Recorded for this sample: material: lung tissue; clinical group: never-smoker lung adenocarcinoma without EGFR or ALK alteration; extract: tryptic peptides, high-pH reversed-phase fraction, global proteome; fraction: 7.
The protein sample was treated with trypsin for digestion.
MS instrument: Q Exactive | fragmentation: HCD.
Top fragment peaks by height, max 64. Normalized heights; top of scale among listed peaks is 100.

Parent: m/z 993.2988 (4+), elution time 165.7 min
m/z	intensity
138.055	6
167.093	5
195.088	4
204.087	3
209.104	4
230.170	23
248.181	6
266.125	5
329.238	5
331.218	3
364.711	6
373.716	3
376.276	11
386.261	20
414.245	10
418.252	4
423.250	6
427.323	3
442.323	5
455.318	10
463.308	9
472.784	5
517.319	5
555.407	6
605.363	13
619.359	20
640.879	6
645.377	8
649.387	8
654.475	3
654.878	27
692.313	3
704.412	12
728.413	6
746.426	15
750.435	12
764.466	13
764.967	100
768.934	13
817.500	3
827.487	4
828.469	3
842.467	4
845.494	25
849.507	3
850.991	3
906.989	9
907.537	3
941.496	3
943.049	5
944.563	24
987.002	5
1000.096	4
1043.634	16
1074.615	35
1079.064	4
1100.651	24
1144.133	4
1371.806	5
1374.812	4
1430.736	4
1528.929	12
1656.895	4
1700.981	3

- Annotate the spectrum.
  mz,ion
167.09,int. GH-CO
195.09,int. GH
209.10,int. HA
230.17,whole tag
266.13,int. GHA
331.22,b1
376.28,y1
418.25,b2
427.32,int. PK[TMT6plex]-CO
455.32,int. PK[TMT6plex]
463.31,y2
517.32,b3
605.36,y12^3+
619.36,b10^2+
645.38,b4
649.39,y3
654.88,b11^2+
704.41,b12^2+
728.41,b5-H2O
746.43,b5
750.44,y4
764.97,y9^2+
768.93,b13^2+
817.50,a6
827.49,b6-H2O
828.47,b6-NH3
842.47,b14^2+
845.49,b6
849.51,y5
850.99,y11^2+
906.99,b15^2+
907.54,y12^2+
943.05,y13^2+
944.56,b7
987.00,b16^2+
1043.63,b8
1074.62,y7
1079.06,b18^2+
1100.65,b9
1144.13,y16^2+
1528.93,y9
1700.98,y11

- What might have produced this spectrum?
  1. [TMT6plex]-TSVQTVVVGHAVEFEC[Carbamidomethyl]LALGDPK[TMT6plex]PQVTWSK[TMT6plex], 0.99

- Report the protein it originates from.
  Basement membrane-specific heparan sulfate proteoglycan core protein (HSPG2, P98160), residues 3495 to 3524.

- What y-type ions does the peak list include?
  y1, y2, y3, y4, y5, y7, y9, y11, y12, y13 and y16.

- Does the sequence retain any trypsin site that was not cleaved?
  No missed cleavages.

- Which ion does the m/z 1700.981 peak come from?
  For m/z 1700.981, the assignment is y11: the last 11 residues (GDPKPQVTWSK), charge 1+.